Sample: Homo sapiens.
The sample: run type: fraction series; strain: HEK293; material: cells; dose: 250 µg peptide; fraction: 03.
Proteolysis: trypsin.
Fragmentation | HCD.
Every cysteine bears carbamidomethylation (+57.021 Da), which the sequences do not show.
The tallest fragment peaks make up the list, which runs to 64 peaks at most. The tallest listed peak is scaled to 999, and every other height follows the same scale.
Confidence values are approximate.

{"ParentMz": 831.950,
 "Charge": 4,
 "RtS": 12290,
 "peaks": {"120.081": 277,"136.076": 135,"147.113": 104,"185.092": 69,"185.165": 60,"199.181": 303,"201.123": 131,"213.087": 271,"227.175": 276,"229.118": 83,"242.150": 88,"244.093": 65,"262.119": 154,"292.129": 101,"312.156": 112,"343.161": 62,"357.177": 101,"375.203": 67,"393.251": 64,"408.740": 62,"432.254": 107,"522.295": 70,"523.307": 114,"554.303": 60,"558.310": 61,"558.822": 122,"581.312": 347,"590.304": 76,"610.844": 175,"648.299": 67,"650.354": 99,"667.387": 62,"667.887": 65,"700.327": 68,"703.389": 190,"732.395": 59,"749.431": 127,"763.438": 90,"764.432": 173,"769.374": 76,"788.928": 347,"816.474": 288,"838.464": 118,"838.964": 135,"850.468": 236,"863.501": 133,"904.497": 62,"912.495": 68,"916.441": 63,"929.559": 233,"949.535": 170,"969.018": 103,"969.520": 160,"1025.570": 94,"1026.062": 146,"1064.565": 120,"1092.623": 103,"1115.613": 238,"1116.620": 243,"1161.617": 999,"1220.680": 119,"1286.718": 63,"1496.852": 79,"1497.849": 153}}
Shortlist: {"LPINHQIIYQLQDVFN[+0.9840]LLPDVSLQEFVK": 0.55, "LPINHQIIYQLQDVFNLLPDVSLQEFVK picked at isotope +1": 0.40}
Organism: Homo sapiens
Neutral mass: 3323.771 Da
Fragment assignments (top candidate):
1161.617  y10
581.312  y10++
788.928  b13++
199.181  int. II-CO
816.474  b7
120.081  immonium F
227.175  int. II
213.087  int. PD
850.468  y7
929.559  b8
703.389  b6
610.844  b10++
949.535  y8
969.520  b16++
1026.062  b17++
838.964  b14++ isotope
136.076  immonium Y
201.123  int. SL
1064.565  y9
1220.680  b10
838.464  b14++
312.156  int. PDV
147.113  y1
1092.623  b9
292.129  int. YQ
357.177  int. LQD
650.354  y5
763.438  y6
242.150  int. QI
229.118  int. N[+0.9840]L
590.304  int. PINHQ
522.295  y4
185.092  int. PD-CO
244.093  int. QD
667.887  b11++ isotope
393.251  y3
408.740  b7++
343.161  int. QDV
667.387  b11++
558.310  b5-NH3